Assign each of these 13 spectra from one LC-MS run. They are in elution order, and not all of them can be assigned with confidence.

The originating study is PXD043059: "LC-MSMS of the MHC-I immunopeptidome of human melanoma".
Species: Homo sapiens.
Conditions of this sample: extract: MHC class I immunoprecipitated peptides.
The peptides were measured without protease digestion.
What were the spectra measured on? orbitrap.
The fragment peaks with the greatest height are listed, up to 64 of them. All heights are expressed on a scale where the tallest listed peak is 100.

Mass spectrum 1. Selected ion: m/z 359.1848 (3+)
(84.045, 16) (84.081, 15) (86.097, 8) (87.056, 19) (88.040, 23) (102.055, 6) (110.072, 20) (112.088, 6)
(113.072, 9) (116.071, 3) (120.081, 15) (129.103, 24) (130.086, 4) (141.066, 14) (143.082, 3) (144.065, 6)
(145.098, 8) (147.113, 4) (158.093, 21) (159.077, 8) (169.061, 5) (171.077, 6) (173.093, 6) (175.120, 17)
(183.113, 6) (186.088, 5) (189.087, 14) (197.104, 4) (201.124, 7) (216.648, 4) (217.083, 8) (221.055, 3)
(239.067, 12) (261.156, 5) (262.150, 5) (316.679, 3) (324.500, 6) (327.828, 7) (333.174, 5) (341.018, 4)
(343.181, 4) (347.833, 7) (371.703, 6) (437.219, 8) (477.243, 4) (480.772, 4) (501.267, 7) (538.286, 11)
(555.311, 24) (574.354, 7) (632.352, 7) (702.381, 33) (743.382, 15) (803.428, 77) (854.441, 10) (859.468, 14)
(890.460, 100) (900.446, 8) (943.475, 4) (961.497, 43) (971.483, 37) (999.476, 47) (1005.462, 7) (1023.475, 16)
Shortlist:
#1 NASTFHRSR, probability 99%
Matched peaks: {"y1": 175.120, "y2": 262.150, "y4": 555.311, "y5": 702.381, "y6": 803.428, "y7": 890.460, "y8": 961.497, "b2": 186.088, "y4-NH3": 538.286, "y5-NH3++": 343.181, "y7-NH3++": 437.219, "b2-NH3": 169.061, "a1": 87.056, "a2": 158.093, "internal AS-H2O": 141.066, "internal AS": 159.077, "internal ST-H2O": 171.077, "internal ST": 189.087, "H immonium": 110.072, "R-NH3 immonium": 112.088, "F immonium": 120.081}

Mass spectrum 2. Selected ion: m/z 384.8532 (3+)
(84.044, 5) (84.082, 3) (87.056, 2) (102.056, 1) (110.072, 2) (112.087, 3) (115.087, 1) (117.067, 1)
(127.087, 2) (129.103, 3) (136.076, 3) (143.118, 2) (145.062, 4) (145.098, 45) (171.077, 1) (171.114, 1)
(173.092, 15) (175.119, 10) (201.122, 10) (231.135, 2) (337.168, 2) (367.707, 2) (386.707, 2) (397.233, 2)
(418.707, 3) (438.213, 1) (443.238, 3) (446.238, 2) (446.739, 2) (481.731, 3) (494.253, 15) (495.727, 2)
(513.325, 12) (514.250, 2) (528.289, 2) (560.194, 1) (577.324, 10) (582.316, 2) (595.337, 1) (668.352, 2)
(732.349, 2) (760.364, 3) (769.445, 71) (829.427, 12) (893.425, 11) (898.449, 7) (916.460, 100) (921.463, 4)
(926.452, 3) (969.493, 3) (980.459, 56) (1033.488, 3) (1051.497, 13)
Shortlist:
#1 TASGSGDVM[Oxidation]RR, probability 99%
Matched peaks: {"y1": 175.119, "y4": 577.324, "y7++": 418.707, "y8": 893.425, "y9": 980.459, "y10": 1051.497, "b2": 173.092, "y4-CH4SO": 513.325, "y6-NH3": 732.349, "y7-CH4SO++": 386.707, "y8-CH4SO": 829.427, "y8-H2O++": 438.213, "y9-CH4SO": 916.460, "y9-H2O++": 481.731, "y10-H2O": 1033.488, "a2": 145.098, "R-NH3 immonium": 112.087}

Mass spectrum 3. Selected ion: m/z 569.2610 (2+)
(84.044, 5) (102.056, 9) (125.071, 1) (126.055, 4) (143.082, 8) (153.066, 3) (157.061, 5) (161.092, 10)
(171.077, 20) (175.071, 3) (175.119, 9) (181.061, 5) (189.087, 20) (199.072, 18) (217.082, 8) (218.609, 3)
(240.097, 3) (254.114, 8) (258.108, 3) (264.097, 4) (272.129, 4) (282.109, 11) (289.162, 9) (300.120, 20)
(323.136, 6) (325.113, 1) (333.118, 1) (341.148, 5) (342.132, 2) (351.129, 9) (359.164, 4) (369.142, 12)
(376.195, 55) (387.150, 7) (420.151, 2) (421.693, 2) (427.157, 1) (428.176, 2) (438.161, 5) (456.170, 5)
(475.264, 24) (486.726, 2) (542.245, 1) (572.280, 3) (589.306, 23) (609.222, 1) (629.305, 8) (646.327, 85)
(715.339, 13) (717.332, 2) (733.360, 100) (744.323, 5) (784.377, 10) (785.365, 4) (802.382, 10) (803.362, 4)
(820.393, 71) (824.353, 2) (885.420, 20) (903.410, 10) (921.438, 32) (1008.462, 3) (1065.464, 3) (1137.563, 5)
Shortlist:
#1 ESTSSGNVSNR, probability 99%
Matched peaks: {"y1": 175.119, "y2": 289.162, "y3": 376.195, "y4": 475.264, "y5": 589.306, "y6": 646.327, "y7": 733.360, "y8": 820.393, "y9": 921.438, "b2": 217.082, "y3-NH3": 359.164, "y5-NH3": 572.280, "y6-NH3": 629.305, "y8-H2O": 802.382, "y8-NH3": 803.362, "b2-H2O": 199.072, "b3-H2O": 300.120, "b4-H2O": 387.150, "b8-H2O": 744.323, "a1": 102.056, "a2": 189.087, "internal SS-H2O": 157.061, "internal SS": 175.071, "E-H2O immonium": 84.044}

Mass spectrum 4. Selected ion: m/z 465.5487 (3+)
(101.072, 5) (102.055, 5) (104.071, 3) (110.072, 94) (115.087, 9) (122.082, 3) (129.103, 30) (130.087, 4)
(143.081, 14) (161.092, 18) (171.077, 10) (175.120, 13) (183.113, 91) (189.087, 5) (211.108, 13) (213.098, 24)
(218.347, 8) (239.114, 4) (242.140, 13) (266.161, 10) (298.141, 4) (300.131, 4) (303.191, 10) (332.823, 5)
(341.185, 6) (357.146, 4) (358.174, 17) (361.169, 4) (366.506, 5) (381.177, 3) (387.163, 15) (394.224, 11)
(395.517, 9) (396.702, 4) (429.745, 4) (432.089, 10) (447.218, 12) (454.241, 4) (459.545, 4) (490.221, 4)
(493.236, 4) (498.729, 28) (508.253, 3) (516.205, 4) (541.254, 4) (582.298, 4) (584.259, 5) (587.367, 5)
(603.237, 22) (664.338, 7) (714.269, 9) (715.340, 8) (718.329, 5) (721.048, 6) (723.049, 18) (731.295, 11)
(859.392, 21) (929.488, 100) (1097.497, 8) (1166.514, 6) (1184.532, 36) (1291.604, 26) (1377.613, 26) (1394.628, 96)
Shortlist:
#1 [Gln->pyro-Glu]-QVSTHKQSESSHG, probability 99%
Matched peaks: {"y2": 213.098, "y3": 300.131, "y4": 387.163, "y5": 516.205, "y6": 603.237, "y7": 731.295, "y8": 859.392, "y9++": 498.729, "y10": 1097.497, "y10+++": 366.506, "y11": 1184.532, "y11+++": 395.517, "b2": 211.108, "b3": 298.141, "b6": 664.338, "b7++": 396.702, "y7-NH3": 714.269, "y7-H2O++": 357.146, "y9-NH3++": 490.221, "y11-H2O": 1166.514, "y11-NH3++": 584.259, "b4-H2O": 381.177, "a2": 183.113, "p-H2O+++": 459.545, "p": 1394.628, "internal ST-CO": 161.092, "internal ST-H2O": 171.077, "internal ST": 189.087, "internal TH": 239.114, "internal HK": 266.161, "internal STHK": 454.241, "Q immonium": 101.072, "E immonium": 102.055, "H immonium": 110.072}

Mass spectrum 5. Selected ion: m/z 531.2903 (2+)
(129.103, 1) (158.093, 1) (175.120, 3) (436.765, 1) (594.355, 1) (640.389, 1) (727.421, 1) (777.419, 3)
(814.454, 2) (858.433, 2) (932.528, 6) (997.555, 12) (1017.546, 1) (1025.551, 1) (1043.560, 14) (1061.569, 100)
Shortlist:
#1 ETSSGRVLGR, probability 60%
#2 another sequence or form, probability 40%
Matched peaks: {"y1": 175.120, "y9": 932.528, "y1-NH3": 158.093, "y6-NH3": 640.389, "y7-NH3": 727.421, "y8-NH3": 814.454, "p": 1061.569}

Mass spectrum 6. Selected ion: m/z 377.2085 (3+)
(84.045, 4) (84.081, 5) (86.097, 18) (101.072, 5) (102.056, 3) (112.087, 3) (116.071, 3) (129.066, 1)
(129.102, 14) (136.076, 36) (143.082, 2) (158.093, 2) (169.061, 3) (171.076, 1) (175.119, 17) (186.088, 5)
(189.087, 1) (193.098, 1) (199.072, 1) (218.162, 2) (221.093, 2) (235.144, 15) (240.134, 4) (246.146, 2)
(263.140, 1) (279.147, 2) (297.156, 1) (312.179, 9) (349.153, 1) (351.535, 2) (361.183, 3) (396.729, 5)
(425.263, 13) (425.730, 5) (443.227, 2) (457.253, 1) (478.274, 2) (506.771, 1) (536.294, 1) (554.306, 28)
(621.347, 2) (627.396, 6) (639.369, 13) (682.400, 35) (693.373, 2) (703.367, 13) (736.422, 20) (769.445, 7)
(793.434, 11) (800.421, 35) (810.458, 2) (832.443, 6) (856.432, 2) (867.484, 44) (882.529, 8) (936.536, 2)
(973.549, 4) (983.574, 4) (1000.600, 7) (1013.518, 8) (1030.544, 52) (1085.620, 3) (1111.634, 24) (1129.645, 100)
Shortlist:
#1 VYGQKEIHR, probability 99%
Matched peaks: {"y1": 175.119, "y2": 312.179, "y3": 425.263, "y4": 554.306, "y5": 682.400, "y6": 810.458, "y7": 867.484, "y8": 1030.544, "b2": 263.140, "y1-NH3": 158.093, "y4-H2O": 536.294, "y6-NH3": 793.434, "y6-H2O++": 396.729, "y7-NH3++": 425.730, "y8-NH3": 1013.518, "y8-H2O++": 506.771, "a2": 235.144, "internal GQ": 186.088, "internal YG-CO": 193.098, "internal YG": 221.093, "internal YGQ": 349.153, "internal GQKE": 443.227, "E-H2O immonium": 84.045, "K-NH3 immonium": 84.081, "L/I immonium": 86.097, "Q immonium": 101.072, "E immonium": 102.056, "R-NH3 immonium": 112.087, "Y immonium": 136.076}

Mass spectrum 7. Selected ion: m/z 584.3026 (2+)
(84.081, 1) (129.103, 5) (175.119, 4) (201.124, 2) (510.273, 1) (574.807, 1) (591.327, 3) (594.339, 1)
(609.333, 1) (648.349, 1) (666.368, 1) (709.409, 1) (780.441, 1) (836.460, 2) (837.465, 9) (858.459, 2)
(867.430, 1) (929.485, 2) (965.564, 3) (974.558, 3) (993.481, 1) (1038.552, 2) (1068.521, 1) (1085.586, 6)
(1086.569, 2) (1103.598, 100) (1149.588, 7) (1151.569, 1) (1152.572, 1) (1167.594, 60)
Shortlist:
#1 EVARYM[Oxidation]VQR, probability 90%
Matched peaks: {"y1": 175.119, "y8": 1038.552, "b8": 993.481, "y5-CH4SO": 648.349, "y8-CH4SO": 974.558, "b8-CH4SO": 929.485, "a2": 201.124, "p": 1167.594}

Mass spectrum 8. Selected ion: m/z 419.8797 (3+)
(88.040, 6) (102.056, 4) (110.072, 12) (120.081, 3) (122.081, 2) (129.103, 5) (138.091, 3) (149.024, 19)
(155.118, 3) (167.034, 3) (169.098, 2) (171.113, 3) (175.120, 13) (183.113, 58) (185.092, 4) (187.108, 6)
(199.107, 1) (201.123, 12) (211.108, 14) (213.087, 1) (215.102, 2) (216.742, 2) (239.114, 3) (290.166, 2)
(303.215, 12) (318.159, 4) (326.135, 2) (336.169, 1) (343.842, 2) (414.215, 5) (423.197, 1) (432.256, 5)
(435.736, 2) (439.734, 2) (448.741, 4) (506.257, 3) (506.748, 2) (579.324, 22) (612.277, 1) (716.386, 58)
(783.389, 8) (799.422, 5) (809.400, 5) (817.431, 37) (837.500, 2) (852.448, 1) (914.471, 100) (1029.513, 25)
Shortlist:
#1 EVDPTHFEKR, probability 99%
Matched peaks: {"y1": 175.120, "y2": 303.215, "y3": 432.256, "y4": 579.324, "y4++": 290.166, "y5": 716.386, "y6": 817.431, "y8": 1029.513, "y8+++": 343.842, "y6-H2O": 799.422, "y7-H2O++": 448.741, "y8-H2O++": 506.257, "y8-NH3++": 506.748, "b2-H2O": 211.108, "b3-H2O": 326.135, "a1": 102.056, "a2": 201.123, "internal PT-CO": 171.113, "internal DP-CO": 185.092, "internal VD-CO": 187.108, "internal PT": 199.107, "internal DP": 213.087, "internal VD": 215.102, "internal TH": 239.114, "internal PTH-H2O": 318.159, "internal PTH": 336.169, "internal PTHFE": 612.277, "D immonium": 88.040, "H immonium": 110.072, "F immonium": 120.081}

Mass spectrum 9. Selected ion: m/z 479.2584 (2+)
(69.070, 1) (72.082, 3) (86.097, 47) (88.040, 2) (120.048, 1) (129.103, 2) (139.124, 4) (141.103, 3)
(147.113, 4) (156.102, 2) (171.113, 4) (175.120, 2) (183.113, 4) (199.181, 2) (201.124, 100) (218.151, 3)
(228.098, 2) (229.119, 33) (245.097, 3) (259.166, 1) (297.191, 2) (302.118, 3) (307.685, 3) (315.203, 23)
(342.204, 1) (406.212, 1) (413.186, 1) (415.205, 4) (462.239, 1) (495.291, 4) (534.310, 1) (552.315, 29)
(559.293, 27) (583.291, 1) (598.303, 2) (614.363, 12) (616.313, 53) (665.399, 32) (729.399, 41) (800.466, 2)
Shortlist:
#1 DIIGPM[Oxidation]PAK, probability 99%
Matched peaks: {"y1": 147.113, "y2": 218.151, "y3": 315.203, "y4": 462.239, "y5": 559.293, "y6": 616.313, "y7": 729.399, "b2": 229.119, "b3": 342.204, "y1-H2O": 129.103, "y3-H2O": 297.191, "y5-CH4SO": 495.291, "y6-CH4SO": 552.315, "y7-CH4SO": 665.399, "a1": 88.040, "a2": 201.124, "internal IG": 171.113, "internal PM[Oxidation]": 245.097, "internal GPM[Oxidation]": 302.118, "internal PM[Oxidation]PA": 413.186, "internal IGPM[Oxidation]": 415.205, "L/I immonium": 86.097}

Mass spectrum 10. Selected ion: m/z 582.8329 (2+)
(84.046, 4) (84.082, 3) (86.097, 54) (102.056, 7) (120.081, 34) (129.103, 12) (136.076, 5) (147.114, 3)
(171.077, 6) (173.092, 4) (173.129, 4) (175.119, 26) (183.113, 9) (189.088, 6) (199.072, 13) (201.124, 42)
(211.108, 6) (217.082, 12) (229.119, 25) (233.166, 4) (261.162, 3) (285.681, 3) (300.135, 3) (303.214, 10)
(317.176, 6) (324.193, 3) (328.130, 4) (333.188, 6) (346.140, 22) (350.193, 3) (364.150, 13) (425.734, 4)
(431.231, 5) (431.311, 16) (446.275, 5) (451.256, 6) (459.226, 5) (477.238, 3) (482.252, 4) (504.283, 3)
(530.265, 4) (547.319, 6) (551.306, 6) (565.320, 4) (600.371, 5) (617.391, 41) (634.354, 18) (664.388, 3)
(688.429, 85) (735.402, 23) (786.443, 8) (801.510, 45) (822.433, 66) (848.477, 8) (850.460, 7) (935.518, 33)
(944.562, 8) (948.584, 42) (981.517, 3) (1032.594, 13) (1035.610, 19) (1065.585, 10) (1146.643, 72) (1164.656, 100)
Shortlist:
#1 ESFLAWKKR, probability 99%
Matched peaks: {"y1": 175.119, "y2": 303.214, "y3": 431.311, "y4": 617.391, "y5": 688.429, "y6": 801.510, "y7": 948.584, "y8": 1035.610, "b2": 217.082, "b3": 364.150, "b4": 477.238, "y4-NH3": 600.371, "b2-H2O": 199.072, "b3-H2O": 346.140, "b4-H2O": 459.226, "b5-H2O": 530.265, "a1": 102.056, "a2": 189.088, "p": 1164.656, "internal FL-CO": 233.166, "internal FL": 261.162, "E-H2O immonium": 84.046, "K-NH3 immonium": 84.082, "L/I immonium": 86.097, "F immonium": 120.081}

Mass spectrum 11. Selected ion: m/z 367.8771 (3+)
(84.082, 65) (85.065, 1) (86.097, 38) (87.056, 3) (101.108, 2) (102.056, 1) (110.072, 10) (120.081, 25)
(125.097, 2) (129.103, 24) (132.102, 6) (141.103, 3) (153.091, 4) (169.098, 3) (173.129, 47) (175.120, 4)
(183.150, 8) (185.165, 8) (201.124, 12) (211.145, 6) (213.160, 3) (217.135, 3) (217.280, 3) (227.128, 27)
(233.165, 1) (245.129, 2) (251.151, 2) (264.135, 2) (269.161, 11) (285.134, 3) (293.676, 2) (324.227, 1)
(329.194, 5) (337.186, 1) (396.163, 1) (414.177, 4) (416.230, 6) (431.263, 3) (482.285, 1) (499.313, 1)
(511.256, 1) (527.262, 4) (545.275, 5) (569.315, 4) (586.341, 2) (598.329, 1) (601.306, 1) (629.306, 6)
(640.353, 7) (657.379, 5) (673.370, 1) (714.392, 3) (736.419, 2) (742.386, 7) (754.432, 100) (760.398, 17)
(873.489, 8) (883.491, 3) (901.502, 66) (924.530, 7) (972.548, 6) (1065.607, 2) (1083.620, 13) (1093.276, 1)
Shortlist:
#1 SLFPASPRAR, probability 99%
Matched peaks: {"y1": 175.120, "y4": 499.313, "y5": 586.341, "y5++": 293.676, "y6": 657.379, "y6++": 329.194, "y7": 754.432, "y8": 901.502, "b2": 201.124, "y4-NH3": 482.285, "y5-NH3": 569.315, "y6-NH3": 640.353, "y7-H2O": 736.419, "y8-H2O": 883.491, "a2": 173.129, "internal PA-CO": 141.103, "internal PA": 169.098, "internal FP-CO": 217.135, "internal FP": 245.129, "L/I immonium": 86.097, "F immonium": 120.081}

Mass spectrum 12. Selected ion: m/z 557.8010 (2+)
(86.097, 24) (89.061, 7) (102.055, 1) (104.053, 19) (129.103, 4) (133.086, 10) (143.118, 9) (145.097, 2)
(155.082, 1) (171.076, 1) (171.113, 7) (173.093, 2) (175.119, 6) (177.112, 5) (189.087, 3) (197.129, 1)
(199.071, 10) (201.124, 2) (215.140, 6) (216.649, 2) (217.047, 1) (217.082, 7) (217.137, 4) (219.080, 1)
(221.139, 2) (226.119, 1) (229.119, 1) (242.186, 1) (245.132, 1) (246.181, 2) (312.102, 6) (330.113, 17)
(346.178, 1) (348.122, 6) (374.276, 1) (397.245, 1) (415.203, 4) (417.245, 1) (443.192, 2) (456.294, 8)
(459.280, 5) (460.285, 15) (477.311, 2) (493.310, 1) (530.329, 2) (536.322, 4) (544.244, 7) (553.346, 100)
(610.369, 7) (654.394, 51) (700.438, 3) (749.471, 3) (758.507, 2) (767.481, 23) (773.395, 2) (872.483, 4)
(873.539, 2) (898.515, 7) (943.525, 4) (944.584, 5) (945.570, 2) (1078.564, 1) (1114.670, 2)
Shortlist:
#1 ESMLTPPIAR, probability 99%
Matched peaks: {"y1": 175.119, "y4": 456.294, "y5": 553.346, "y6": 654.394, "y7": 767.481, "y8": 898.515, "b2": 217.082, "b3": 348.122, "y5-NH3": 536.322, "y7-H2O": 749.471, "b2-H2O": 199.071, "b3-H2O": 330.113, "b4-H2O": 443.192, "b5-H2O": 544.244, "a1": 102.055, "a2": 189.087, "internal LT-H2O": 197.129, "internal LT": 215.140, "internal ML-CO": 217.137, "internal SM": 219.080, "internal ML": 245.132, "internal MLT": 346.178, "L/I immonium": 86.097, "M immonium": 104.053}

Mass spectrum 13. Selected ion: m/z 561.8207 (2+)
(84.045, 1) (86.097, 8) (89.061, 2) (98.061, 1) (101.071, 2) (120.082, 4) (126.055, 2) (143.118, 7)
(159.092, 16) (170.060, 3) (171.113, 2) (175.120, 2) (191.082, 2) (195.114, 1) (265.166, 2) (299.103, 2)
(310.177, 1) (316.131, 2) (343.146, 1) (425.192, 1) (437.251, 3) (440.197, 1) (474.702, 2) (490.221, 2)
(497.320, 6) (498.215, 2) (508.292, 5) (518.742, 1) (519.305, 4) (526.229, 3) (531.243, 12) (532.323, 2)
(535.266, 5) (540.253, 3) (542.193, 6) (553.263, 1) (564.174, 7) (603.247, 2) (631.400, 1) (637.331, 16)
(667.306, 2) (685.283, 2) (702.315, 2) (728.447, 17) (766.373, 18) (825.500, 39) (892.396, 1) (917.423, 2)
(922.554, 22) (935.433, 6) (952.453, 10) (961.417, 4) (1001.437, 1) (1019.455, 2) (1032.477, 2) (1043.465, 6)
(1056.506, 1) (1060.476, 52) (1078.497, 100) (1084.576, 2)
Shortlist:
#1 EAPPPVFPLR, probability 99%
Matched peaks: {"y1": 175.120, "y4": 532.323, "y5": 631.400, "y6": 728.447, "y7": 825.500, "y8": 922.554, "E-H2O immonium": 84.045, "L/I immonium": 86.097, "F immonium": 120.082}
Probably mixed in: GLWEEAYRV (2+), giving b2 171.113, y3 437.251, y4 508.292, y5 637.331, y6 766.373, y7 952.453